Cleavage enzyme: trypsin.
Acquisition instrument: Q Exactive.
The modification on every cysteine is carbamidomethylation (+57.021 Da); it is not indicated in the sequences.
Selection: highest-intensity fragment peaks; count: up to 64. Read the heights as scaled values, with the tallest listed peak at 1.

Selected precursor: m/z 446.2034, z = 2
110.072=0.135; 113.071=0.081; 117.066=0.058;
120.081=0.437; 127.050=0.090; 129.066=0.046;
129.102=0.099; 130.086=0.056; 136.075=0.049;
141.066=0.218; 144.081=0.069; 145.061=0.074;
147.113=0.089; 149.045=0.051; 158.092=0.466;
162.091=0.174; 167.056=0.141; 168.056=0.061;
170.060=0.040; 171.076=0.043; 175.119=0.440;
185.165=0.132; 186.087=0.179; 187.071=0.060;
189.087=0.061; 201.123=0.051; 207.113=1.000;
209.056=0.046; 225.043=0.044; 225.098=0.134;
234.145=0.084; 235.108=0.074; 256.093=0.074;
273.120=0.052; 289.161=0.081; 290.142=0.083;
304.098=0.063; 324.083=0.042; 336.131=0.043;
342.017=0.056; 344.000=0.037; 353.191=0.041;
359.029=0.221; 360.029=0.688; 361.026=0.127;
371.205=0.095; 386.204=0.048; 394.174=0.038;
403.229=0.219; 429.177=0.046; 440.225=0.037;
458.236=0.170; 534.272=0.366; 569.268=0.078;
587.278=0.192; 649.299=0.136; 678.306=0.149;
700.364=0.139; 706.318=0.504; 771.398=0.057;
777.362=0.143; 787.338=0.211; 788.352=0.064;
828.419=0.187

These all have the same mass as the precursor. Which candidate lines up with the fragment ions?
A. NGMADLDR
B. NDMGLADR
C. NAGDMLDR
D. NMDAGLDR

Choose C, NAGDMLDR. b and y ion matches: 4 for A, 3 for B, 8 for C and 4 for D.

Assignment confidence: high, 99%
Fragment ions:
175.119: y1
290.142: y2
403.229: y3
534.272: y4
649.299: y5
706.318: y6
777.362: y7
186.087: b2
273.120: y2-17
386.204: y3-17
225.098: b3-18
158.092: a2
304.098: GDM internal